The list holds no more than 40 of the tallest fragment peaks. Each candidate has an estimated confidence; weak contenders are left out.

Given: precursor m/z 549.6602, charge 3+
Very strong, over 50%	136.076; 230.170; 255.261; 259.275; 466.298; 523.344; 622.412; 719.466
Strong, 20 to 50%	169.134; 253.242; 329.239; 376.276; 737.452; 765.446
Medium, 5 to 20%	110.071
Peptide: [+229.1629]-VHLGEYPVFK[+229.1629]
Confidence in the match: secure, 99%
Chemical formula: C74[13C]8H125N15[15N]2O18
Calculated mass: 1645.9598 Da
Mass error: -0.6 ppm
Intensity explained: 72%
Bond coverage: 7 of 9
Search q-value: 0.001
Measured neutral mass: 1645.959 Da
Order not shown by the fragments: L3-E5
Ions assigned:
376.276 y1
523.344 y2
622.412 y3
719.466 y4
329.239 b1
466.298 b2
765.446 b5
737.452 a5
110.071 immonium H
136.076 immonium Y
230.170 whole tag

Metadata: In terms of species, the sample is from Mytilus galloprovincialis. Enzyme used for proteolysis: trypsin. The instrument in this experiment was LTQ Orbitrap Elite.